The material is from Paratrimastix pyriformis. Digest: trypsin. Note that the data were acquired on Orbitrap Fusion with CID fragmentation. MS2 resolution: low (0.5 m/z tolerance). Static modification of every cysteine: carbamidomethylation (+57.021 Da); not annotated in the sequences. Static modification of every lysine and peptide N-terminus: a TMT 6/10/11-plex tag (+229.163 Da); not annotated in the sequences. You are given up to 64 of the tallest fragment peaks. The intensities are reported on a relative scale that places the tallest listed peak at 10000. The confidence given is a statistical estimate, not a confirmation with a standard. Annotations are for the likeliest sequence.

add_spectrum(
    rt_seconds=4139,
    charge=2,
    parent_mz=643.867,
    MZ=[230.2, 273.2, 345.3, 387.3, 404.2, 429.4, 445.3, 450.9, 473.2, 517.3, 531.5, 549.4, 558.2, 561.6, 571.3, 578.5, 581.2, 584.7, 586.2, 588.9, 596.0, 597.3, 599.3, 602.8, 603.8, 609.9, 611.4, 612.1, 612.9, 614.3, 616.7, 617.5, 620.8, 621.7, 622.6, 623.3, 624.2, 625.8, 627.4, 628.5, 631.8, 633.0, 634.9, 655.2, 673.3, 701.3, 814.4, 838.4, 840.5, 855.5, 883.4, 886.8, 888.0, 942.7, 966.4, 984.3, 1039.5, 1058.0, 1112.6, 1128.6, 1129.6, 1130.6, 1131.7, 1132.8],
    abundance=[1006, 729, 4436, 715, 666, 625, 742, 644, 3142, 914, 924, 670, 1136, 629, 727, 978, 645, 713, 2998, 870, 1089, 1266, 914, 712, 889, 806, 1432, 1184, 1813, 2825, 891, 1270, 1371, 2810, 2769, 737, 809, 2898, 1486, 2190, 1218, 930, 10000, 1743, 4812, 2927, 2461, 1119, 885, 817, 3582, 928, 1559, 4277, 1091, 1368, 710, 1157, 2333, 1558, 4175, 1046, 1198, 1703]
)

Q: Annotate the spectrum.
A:
404.2,y_3
517.3,y_4
614.3,y_5
701.3,y_6
814.4,y_7
942.7,y_8
345.3,b_1
473.2,b_2
586.2,b_3
673.3,b_4
883.4,b_6
984.3,b_7
1112.6,b_8
597.3,y_5-NH3
655.2,b_4-H2O
966.4,b_7-H2O
445.3,a_2
634.9,precursor-H2O²⁺

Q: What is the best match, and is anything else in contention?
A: DQLSPLTQR [very high, 99%]